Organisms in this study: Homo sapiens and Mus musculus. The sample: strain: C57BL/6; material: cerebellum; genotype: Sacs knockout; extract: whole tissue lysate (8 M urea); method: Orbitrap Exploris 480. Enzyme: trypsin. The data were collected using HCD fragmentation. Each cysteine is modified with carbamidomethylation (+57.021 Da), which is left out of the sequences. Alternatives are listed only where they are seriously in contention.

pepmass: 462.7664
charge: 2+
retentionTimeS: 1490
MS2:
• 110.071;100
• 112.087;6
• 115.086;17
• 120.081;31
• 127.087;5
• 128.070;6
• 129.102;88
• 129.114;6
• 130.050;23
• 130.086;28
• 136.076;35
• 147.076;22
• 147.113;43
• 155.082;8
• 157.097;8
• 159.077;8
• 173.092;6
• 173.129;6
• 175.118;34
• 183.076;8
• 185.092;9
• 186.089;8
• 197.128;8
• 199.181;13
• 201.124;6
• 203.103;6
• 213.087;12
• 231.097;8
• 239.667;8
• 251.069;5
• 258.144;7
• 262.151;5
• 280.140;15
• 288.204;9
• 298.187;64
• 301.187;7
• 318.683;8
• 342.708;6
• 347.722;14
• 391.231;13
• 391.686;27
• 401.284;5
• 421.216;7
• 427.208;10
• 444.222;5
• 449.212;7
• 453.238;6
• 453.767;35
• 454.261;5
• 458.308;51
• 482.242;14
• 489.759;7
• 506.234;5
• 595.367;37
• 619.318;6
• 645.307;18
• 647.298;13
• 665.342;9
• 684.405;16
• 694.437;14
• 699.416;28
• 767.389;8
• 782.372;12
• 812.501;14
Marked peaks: 175.118 -> y(1) +R, 288.204 -> y(2) +L, 401.284 -> y(3) +L, 458.308 -> y(4) +G, 595.367 -> y(5) +H, 298.187 -> y(5)^2+, 694.437 -> y(6) +V, 347.722 -> y(6)^2+, 231.097 -> b(2) +ET, 213.087 -> b(2)-H2O, 449.212 -> b(4)-H2O, 506.234 -> b(5)-H2O, 619.318 -> b(6)-H2O, 203.103 -> a(2), 453.767 -> precursor-H2O^2+, 110.071 -> imm. H, 112.087 -> imm. R-NH3, 129.114 -> imm. R
Best candidate: ETVHGLLR (almost certain)
Formula: C40H69N13O12; Mass error: -0.7 ppm; Share of listed intensity explained: 39%; Bond coverage: 6 of 7; Protein's organism: Mus musculus; Stretches of unproven order: E1-T2